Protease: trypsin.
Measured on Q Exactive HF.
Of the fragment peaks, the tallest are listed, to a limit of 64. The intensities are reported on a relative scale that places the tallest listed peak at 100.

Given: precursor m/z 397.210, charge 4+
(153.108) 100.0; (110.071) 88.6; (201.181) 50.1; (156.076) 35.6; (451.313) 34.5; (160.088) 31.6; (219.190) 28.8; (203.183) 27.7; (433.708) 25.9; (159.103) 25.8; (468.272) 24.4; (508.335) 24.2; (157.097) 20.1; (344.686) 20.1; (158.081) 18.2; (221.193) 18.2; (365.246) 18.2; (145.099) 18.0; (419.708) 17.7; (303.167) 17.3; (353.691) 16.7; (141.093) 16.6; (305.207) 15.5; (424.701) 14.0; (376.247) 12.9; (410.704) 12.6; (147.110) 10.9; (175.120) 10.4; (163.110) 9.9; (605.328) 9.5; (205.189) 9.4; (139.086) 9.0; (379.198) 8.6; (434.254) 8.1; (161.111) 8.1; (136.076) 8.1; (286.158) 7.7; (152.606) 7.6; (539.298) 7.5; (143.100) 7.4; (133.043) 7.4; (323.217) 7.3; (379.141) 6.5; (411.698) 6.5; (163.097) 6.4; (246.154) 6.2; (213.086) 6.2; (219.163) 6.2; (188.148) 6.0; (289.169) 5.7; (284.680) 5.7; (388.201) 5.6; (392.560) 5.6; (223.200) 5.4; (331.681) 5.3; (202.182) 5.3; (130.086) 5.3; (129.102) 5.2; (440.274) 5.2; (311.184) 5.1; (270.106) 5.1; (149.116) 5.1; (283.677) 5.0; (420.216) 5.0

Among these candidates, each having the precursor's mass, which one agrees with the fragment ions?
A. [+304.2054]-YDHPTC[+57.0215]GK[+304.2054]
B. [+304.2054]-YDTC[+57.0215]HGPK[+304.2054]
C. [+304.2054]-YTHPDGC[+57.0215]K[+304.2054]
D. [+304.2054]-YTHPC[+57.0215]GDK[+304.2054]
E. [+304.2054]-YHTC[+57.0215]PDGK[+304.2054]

Answer: E
Matching b and y ions: 3 for A, 2 for B, 3 for C, 4 for D and 7 for E.

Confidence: 0.98
Annotation: 110.071 imm H, 133.043 imm C(cam), 136.076 imm Y, 246.154 y2-17^2, 270.106 internal PDG, 303.167 b2^2, 305.207 whole tag, 344.686 b3-18^2, 353.691 b3^2, 424.701 b4-18^2, 433.708 b4^2, 440.274 a1, 451.313 y1, 468.272 b1, 508.335 y2, 605.328 b2